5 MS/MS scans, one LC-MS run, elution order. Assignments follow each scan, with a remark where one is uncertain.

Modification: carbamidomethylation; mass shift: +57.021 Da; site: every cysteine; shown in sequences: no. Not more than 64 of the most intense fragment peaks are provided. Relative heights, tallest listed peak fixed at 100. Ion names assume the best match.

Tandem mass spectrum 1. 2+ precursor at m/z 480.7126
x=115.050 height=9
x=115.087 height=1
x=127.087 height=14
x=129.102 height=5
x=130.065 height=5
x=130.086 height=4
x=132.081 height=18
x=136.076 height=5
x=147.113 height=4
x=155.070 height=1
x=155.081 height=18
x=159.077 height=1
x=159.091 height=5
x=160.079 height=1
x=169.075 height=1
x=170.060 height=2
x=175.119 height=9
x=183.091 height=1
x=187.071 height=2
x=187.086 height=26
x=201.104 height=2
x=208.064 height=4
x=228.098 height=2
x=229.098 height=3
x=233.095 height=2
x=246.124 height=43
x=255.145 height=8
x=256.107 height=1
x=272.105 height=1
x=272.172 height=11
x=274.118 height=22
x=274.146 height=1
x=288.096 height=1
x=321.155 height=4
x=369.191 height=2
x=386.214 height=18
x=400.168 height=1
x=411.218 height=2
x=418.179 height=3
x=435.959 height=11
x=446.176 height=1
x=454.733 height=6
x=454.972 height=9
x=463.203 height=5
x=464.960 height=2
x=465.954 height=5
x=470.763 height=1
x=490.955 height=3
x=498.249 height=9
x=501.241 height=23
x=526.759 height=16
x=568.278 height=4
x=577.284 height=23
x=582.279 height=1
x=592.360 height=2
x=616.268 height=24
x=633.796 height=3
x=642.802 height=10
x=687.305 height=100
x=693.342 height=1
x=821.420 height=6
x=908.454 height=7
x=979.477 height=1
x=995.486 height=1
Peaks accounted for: y1 = 175.119; y2 = 272.172; y3 = 386.214; y4 = 501.241; y5 = 616.268; y6 = 687.305; b2 = 274.118; y2-NH3 = 255.145; y3-NH3 = 369.191; b2-H2O = 256.107; a2 = 246.124; int(AD-CO) = 159.077; int(AD) = 187.071; imm W = 159.091
Peptide: SWADDNPR - 0.99
Modified residues: none | Chemical formula: C40H57N13O15 | Share of listed intensity explained: 50%

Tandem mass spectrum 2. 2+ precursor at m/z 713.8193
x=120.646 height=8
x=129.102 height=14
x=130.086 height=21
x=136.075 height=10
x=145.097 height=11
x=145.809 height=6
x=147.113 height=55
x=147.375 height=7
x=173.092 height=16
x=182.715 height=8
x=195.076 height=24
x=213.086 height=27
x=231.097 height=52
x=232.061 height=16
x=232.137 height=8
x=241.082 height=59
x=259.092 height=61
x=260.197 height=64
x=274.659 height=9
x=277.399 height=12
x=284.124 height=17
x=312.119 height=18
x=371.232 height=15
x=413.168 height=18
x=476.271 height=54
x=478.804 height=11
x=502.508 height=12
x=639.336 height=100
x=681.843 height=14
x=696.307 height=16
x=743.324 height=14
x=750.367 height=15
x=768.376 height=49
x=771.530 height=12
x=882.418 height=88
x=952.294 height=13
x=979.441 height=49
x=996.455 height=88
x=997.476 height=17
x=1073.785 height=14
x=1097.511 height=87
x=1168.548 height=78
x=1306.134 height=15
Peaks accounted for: y1 = 147.113; y2 = 260.197; y4 = 476.271; y5 = 639.336; y6 = 768.376; y7 = 882.418; y8 = 996.455; y9 = 1097.511; y10 = 1168.548; b2 = 259.092; y1-H2O = 129.102; y1-NH3 = 130.086; y3-H2O = 371.232; y6-H2O = 750.367; y8-NH3 = 979.441; b2-H2O = 241.082; b3-H2O = 312.119; b4-H2O = 413.168; a2 = 231.097; int(AT-CO) = 145.097; int(AT) = 173.092; imm Y = 136.075
Peptide: Q[Deamidated]EATNNEYSEIK - 0.99
Modified residues: deamidation on Q1 | Chemical formula: C59H91N15O26 | Share of listed intensity explained: 78%

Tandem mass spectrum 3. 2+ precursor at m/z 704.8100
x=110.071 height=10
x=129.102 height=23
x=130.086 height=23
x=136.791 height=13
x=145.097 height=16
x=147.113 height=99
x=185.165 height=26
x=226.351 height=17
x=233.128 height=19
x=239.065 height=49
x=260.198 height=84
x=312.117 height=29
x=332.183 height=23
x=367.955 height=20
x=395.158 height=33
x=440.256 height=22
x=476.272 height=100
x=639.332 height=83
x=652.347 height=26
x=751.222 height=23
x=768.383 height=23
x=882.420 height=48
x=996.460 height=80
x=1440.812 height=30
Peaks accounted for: y1 = 147.113; y2 = 260.198; y4 = 476.272; y5 = 639.332; y6 = 768.383; y7 = 882.420; y8 = 996.460; b3 = 312.117; y1-H2O = 129.102; y1-NH3 = 130.086; b4-H2O = 395.158
Peptide: [Gln->pyro-Glu]-QEATNNEYSEIK - 0.90
Modified residues: cyclisation to pyroglutamate on the N-terminus | Chemical formula: C59H89N15O25 | Share of listed intensity explained: 68%

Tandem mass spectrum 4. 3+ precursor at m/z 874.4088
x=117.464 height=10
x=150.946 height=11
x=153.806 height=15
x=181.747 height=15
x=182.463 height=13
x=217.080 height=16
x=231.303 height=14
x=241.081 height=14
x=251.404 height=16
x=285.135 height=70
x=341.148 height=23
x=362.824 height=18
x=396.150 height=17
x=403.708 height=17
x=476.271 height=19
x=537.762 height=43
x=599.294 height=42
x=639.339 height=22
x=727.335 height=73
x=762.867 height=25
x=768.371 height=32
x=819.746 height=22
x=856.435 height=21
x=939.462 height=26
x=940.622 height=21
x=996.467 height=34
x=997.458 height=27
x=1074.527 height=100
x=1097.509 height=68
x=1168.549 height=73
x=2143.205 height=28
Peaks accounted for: y4 = 476.271; y5 = 639.339; y6 = 768.371; y8 = 996.467; y9 = 1097.509; y10 = 1168.549; b2 = 285.135; b5 = 599.294; b13^2 = 727.335; b14^2 = 762.867; b7-H2O^2 = 403.708; int(SE) = 217.080; int(PQD) = 341.148
Peptide: FHKGEPQDLSGQEATNNEYSEIK - 0.90
Modified residues: none | Chemical formula: C112H169N31O42 | Share of listed intensity explained: 54%

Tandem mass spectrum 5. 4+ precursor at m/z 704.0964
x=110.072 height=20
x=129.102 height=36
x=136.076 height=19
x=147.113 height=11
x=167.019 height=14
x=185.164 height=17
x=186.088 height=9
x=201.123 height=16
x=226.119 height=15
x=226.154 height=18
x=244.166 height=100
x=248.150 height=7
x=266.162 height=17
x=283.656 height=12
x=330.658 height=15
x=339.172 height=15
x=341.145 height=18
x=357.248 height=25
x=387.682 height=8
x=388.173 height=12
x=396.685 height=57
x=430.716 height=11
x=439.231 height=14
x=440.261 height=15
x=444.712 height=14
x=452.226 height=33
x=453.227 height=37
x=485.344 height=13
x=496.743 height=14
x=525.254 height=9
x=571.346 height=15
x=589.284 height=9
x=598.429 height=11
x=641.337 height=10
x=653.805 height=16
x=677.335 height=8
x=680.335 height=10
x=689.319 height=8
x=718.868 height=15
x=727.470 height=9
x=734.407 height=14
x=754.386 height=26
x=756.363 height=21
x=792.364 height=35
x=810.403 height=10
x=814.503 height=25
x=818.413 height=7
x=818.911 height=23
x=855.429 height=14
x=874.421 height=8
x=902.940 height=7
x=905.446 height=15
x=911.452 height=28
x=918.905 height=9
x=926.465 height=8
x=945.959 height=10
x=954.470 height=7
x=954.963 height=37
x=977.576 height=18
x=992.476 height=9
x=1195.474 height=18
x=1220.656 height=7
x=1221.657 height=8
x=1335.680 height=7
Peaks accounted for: y1 = 147.113; y2 = 244.166; y3 = 357.248; y4 = 485.344; y5 = 598.429; y6 = 727.470; y7 = 814.503; y8 = 977.576; y10 = 1220.656; y11 = 1335.680; y12^2 = 718.868; y13^2 = 754.386; y14^2 = 818.911; y16^2 = 911.452; y17^2 = 954.963; b2 = 266.162; b4 = 452.226; b6 = 677.335; b6^2 = 339.172; b7 = 792.364; b7^2 = 396.685; b8 = 905.446; b8^2 = 453.227; b9 = 992.476; b9^2 = 496.743; b10^2 = 525.254; b11^2 = 589.284; b12^2 = 653.805; b13^2 = 689.319; b17^2 = 918.905; y1-H2O = 129.102; y2-H2O = 226.154; y15-NH3^2 = 874.421; y16-NH3^2 = 902.940; y17-H2O^2 = 945.959; b2-H2O = 248.150; b6-NH3^2 = 330.658; b7-H2O^2 = 387.682; b7-NH3^2 = 388.173; b8-NH3^2 = 444.712; int(GQ) = 186.088; int(LS) = 201.123; int(PQ) = 226.119; int(PQD) = 341.145; imm H = 110.072; imm Y = 136.076; y10 M+1 = 1221.657
Peptide: HKGEPQDLSGQEATN[Deamidated]NEYSEIKIPK - 0.80; or HKGEPQDLSGQEATNN[Deamidated]EYSEIKIPK - 0.15
Localization is not certain.

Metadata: Source organism: Homo sapiens. Fragment ions were generated by HCD.